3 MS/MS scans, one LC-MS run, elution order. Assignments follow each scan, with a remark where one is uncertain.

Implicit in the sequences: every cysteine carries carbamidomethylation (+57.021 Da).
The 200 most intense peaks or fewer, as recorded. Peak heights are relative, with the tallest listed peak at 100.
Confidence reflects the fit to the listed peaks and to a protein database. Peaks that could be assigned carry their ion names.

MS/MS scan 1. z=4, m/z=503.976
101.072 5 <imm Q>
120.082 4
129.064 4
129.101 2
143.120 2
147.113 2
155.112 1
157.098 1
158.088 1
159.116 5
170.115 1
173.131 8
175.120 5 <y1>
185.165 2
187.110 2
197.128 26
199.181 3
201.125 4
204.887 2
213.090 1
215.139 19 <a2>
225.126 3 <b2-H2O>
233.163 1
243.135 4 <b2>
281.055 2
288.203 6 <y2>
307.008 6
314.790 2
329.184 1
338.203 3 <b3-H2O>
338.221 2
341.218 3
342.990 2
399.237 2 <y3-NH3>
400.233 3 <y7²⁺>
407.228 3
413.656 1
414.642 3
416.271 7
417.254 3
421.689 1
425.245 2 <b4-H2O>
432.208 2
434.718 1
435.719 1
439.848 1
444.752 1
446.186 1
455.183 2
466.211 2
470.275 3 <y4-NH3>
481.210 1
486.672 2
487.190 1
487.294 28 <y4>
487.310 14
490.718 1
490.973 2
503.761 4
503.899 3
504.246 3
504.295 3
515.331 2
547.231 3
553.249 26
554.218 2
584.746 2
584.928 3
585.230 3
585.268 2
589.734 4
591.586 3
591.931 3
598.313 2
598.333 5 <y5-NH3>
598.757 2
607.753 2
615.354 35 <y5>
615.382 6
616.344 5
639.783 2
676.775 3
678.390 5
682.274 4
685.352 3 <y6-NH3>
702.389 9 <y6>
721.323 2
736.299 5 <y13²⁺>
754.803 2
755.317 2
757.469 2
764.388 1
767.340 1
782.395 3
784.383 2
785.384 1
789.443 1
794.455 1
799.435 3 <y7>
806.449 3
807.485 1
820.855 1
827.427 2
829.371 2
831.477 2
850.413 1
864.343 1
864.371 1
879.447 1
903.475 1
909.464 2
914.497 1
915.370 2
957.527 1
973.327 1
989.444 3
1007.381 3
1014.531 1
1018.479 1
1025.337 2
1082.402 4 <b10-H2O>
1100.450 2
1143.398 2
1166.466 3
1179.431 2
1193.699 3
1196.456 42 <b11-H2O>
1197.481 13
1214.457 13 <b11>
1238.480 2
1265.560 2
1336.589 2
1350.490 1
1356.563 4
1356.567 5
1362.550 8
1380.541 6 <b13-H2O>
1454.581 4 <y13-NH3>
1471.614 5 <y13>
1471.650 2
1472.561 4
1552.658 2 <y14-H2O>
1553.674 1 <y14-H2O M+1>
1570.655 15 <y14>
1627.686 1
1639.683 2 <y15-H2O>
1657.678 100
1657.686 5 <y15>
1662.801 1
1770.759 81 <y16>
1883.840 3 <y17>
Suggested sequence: EILSVDCSASNPSQAQLR plus a calcium ion in place of two protons (+37.947 Da), site not determined
Match confidence: probable
Lower-ranked matches: none

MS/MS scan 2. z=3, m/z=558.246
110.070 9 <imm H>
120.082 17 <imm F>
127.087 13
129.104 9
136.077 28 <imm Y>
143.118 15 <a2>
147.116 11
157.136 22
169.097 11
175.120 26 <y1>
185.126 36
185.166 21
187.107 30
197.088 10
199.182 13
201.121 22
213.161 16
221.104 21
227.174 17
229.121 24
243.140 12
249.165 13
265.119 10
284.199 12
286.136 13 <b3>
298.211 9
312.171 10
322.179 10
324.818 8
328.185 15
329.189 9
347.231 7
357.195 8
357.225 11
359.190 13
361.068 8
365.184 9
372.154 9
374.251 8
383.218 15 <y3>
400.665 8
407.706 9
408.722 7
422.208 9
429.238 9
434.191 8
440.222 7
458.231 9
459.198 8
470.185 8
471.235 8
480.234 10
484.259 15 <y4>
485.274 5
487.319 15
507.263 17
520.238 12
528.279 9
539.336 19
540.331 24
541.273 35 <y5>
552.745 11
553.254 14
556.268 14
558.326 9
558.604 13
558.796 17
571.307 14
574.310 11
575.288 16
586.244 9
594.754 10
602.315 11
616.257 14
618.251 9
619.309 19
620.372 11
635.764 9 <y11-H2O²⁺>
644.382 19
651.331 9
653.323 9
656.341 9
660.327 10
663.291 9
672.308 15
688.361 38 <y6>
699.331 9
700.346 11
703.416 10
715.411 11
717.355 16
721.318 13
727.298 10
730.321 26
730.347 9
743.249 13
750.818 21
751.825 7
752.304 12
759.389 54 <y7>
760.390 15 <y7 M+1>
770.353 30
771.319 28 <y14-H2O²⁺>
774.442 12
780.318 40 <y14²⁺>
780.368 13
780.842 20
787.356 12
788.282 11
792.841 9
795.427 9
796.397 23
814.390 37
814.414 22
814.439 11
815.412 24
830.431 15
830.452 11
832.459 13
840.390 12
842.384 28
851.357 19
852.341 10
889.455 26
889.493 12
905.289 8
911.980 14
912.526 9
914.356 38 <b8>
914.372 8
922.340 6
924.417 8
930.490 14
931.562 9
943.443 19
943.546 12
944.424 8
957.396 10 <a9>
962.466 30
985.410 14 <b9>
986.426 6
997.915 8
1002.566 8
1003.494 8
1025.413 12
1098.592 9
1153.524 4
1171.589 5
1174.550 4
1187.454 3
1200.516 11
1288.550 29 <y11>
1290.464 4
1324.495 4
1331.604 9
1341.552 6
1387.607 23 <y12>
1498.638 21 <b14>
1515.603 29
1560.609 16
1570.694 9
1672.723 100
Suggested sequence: LGDVYVNDAFGTAHR with a calcium ion in place of two protons (+37.947 Da); the site is not settled
Match confidence: probable
Lower-ranked matches: none

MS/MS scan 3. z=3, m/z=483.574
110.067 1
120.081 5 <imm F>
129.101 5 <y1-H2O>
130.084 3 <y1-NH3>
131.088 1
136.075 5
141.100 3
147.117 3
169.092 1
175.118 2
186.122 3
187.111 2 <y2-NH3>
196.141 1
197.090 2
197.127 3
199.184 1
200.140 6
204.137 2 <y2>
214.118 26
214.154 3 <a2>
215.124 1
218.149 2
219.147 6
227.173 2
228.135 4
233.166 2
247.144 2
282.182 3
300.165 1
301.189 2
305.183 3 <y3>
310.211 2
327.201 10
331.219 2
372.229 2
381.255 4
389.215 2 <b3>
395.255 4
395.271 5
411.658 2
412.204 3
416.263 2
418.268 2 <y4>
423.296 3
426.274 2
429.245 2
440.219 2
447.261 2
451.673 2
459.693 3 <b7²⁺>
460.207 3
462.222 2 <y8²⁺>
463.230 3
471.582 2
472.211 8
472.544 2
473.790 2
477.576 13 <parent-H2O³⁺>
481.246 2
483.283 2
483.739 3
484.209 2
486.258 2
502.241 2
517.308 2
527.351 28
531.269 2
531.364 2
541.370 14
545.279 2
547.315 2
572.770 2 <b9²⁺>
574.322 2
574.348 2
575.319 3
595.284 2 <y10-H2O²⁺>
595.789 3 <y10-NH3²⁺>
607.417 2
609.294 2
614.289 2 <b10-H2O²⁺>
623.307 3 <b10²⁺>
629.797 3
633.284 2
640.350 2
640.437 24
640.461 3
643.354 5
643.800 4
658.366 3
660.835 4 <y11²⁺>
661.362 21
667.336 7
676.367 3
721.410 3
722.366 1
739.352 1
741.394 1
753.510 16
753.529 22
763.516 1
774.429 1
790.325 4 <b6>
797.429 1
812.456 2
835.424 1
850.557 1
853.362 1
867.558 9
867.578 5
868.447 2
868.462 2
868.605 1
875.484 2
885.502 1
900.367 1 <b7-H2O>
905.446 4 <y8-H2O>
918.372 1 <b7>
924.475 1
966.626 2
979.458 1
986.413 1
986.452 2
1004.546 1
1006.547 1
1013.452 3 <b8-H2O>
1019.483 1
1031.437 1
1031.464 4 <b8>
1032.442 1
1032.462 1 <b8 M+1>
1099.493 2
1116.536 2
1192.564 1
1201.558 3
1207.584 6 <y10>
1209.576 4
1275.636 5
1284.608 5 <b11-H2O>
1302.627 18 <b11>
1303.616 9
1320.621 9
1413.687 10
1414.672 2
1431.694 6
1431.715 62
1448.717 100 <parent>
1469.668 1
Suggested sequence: QLFHPEQLITGK, carrying a calcium ion in place of two protons (+37.947 Da) at an undetermined site
Match confidence: likely
Lower-ranked matches: none

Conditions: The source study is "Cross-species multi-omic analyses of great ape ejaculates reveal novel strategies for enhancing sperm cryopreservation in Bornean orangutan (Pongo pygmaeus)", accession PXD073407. The study covers Pan troglodytes and Pongo pygmaeus. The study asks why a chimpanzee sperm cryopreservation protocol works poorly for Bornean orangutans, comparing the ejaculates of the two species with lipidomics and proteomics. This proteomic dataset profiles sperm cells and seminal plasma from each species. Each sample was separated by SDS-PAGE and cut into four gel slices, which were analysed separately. Sample details: material: sperm cells. The protease used was trypsin. Recorded on Orbitrap Fusion.